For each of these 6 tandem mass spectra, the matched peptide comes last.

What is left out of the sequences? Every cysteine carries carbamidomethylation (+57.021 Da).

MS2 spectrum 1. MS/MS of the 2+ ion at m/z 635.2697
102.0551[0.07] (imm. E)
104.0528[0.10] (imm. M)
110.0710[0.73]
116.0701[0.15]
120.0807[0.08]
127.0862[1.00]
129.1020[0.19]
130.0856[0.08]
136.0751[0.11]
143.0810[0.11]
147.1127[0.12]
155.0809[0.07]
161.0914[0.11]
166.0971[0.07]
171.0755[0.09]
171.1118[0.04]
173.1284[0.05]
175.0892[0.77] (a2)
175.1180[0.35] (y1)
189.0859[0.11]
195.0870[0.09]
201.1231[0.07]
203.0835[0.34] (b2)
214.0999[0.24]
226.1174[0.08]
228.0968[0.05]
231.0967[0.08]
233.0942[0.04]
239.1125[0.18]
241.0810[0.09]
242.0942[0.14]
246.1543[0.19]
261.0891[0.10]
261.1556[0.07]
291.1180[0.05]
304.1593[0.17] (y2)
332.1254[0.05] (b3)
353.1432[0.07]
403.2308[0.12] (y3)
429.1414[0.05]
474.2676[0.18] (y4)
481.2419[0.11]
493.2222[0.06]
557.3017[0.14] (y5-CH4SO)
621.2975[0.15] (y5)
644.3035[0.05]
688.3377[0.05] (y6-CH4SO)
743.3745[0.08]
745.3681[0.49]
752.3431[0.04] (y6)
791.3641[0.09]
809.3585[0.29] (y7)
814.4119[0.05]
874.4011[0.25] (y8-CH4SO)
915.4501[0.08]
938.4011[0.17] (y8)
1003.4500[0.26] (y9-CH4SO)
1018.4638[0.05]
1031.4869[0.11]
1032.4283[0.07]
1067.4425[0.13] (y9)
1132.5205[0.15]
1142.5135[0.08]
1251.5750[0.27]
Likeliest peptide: AMEEGMM(+15.99)AVER - 95%

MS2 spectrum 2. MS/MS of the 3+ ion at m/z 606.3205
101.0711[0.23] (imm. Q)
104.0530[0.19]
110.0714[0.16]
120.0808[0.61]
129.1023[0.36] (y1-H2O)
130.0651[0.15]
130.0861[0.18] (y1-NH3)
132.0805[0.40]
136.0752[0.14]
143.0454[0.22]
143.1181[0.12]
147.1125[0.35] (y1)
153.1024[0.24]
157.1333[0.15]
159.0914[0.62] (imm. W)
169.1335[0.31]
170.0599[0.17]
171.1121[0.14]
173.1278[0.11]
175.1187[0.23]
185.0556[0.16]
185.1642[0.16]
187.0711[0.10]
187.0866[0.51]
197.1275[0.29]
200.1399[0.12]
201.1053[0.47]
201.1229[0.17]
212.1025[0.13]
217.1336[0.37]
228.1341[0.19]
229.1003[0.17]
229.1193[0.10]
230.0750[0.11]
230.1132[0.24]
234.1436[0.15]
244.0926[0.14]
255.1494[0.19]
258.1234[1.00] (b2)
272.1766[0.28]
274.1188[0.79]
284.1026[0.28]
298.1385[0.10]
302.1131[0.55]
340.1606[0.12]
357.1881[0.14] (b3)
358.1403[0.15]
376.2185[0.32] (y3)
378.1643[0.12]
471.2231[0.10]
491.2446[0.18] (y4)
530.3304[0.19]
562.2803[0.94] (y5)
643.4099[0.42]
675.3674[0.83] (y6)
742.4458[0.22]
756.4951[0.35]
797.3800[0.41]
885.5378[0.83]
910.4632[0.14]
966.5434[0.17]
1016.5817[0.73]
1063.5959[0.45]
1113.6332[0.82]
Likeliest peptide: AWVQTQIDSLLADTQK - 90%

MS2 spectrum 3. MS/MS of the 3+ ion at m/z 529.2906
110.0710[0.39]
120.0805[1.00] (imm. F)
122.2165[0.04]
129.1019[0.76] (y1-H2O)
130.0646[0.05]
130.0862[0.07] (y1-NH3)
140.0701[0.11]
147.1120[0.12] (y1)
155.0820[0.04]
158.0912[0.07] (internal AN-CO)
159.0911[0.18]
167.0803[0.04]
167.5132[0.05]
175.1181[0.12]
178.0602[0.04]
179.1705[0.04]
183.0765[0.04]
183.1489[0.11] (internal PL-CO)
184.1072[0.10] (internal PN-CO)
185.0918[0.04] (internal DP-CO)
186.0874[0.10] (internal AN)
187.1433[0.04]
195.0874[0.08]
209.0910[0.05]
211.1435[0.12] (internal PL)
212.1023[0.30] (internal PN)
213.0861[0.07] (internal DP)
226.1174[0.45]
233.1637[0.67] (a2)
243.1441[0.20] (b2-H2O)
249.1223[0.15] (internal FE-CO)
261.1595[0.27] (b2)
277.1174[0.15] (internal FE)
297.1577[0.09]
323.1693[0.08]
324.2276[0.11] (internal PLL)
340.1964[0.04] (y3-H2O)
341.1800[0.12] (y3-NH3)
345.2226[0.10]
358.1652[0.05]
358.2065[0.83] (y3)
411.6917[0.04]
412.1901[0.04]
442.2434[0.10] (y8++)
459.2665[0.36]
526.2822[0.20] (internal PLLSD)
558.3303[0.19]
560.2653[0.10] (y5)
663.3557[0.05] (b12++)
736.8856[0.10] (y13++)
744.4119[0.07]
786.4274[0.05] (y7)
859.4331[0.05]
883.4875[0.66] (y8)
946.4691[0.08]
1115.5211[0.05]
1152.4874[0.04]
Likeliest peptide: IFEANKPLLSDPNK - 99%

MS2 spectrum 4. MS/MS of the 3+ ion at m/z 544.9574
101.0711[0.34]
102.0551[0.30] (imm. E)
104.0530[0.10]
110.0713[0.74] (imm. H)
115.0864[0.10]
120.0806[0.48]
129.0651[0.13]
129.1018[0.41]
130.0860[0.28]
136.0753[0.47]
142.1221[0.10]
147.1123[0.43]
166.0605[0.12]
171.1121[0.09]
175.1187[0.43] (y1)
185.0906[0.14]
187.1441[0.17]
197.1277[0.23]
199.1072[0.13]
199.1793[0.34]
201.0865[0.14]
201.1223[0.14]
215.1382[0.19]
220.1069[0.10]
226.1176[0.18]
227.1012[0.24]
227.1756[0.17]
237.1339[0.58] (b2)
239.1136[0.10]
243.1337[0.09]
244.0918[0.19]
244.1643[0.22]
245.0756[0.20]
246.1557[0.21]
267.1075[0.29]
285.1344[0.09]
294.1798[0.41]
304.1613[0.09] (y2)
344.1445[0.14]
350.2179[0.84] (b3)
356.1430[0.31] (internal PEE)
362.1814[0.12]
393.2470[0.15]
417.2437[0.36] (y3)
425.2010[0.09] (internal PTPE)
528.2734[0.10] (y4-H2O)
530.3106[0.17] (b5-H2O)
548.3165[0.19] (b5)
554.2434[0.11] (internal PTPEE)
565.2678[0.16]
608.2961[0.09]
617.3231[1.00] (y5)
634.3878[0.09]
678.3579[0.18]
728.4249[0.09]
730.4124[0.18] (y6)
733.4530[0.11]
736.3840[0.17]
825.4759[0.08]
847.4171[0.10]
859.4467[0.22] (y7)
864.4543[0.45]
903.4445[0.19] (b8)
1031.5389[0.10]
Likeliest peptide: VHIPTPEEIAELER - 99%

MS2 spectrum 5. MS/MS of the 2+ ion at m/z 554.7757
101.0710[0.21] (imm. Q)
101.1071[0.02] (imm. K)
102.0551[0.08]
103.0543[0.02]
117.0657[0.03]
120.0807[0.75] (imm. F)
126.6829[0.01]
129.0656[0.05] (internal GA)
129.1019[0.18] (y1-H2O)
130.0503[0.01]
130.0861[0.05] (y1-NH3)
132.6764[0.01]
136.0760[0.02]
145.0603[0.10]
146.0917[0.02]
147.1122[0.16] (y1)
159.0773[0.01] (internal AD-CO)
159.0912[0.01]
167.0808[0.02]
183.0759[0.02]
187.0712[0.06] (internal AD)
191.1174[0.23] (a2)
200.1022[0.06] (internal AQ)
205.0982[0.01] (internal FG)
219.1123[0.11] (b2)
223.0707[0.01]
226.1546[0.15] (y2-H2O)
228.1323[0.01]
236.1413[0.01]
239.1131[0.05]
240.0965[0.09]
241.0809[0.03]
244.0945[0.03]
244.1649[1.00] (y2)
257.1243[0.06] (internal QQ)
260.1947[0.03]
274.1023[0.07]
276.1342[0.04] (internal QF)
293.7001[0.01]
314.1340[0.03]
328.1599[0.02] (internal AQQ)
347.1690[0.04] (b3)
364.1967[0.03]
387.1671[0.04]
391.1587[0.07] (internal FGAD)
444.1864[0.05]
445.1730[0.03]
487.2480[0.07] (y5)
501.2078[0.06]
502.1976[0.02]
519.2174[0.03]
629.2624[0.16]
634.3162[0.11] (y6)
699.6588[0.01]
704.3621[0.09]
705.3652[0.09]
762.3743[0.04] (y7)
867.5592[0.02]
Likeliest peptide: FAQQFGADPK - 98%

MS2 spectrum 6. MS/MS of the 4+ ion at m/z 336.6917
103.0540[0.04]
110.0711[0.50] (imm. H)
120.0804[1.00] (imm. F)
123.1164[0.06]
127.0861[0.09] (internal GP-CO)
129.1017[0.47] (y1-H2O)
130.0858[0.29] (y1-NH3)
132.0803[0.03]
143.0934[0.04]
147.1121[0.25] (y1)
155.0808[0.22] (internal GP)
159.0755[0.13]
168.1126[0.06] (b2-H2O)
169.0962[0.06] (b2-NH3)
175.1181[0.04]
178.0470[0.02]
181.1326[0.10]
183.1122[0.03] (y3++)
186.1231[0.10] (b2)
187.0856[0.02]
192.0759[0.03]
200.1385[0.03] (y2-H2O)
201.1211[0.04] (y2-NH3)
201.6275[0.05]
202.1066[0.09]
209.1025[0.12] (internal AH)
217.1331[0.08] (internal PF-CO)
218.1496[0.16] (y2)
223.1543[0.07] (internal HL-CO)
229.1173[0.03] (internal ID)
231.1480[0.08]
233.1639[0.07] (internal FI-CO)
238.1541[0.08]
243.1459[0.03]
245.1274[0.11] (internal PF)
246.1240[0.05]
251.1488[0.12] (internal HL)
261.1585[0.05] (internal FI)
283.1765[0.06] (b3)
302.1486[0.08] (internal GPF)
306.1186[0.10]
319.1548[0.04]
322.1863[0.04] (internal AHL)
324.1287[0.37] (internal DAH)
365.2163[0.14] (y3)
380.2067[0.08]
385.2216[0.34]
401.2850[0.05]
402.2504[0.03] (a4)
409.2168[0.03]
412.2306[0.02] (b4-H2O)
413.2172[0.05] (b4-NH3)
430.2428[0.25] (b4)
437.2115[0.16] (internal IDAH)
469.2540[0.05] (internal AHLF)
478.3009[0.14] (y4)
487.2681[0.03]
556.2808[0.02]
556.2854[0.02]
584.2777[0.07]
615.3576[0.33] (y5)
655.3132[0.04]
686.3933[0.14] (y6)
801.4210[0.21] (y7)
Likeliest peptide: KGPFIDAHLFAK - 99%

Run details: The enzyme used for digestion was trypsin. Run on Q Exactive. The peak lists were processed by MaxQuant, which moves fragments of known charge to their 1+ m/z.